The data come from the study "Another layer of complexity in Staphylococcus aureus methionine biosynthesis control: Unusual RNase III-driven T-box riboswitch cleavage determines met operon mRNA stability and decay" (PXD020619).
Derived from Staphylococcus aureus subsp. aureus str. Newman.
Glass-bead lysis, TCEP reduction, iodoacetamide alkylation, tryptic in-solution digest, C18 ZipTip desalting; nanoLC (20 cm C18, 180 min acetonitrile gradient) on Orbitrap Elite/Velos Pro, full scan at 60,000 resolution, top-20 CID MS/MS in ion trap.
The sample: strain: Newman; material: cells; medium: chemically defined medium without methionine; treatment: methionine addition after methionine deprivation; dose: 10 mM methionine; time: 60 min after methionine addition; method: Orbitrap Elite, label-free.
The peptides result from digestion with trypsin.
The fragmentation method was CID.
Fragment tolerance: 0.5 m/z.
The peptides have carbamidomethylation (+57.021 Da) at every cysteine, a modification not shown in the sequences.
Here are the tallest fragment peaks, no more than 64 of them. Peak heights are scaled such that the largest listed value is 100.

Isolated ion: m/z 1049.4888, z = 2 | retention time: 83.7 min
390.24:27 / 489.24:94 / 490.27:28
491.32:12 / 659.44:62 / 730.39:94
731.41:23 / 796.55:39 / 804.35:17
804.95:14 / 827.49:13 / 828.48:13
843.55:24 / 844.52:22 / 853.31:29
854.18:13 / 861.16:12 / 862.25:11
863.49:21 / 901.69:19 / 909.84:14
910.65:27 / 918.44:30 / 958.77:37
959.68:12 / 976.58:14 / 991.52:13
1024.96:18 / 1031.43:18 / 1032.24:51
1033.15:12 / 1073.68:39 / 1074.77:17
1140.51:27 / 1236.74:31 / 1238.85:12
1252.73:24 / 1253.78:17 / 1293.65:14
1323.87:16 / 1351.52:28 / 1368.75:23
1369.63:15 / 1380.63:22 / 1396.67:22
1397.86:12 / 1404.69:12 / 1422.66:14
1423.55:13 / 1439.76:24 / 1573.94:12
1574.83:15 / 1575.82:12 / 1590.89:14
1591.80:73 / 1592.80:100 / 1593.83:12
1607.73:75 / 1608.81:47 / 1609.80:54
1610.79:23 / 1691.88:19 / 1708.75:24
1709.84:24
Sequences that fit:
1. YVNNP[Oxidation]NGSYDDIAGIVNEK, probability 65%
Measured neutral mass: 2096.963 Da
Fragment matches:
- 390.24: y3
- 489.24: y4
- 490.27: y4 isotope
- 659.44: y6
- 730.39: y7
- 731.41: y7 isotope
- 804.35: y15^2+
- 843.55: y8
- 918.44: y17^2+
- 958.77: y9
- 959.68: y9 isotope
- 1073.68: y10
- 1074.77: y10 isotope
- 1140.51: b10
- 1236.74: y11
- 1323.87: y12
- 1351.52: b12-17
- 1368.75: b12
- 1369.63: b12 isotope
- 1380.63: y13
- 1422.66: b13-17
- 1423.55: b13-17 isotope
- 1439.76: b13
- 1591.80: b15-18
- 1592.80: b15-17
- 1593.83: b15-17 isotope
- 1607.73: y15
- 1608.81: y15 isotope
- 1609.80: b15
- 1610.79: b15 isotope
- 1691.88: b16-17
- 1708.75: b16
- 1709.84: b16 isotope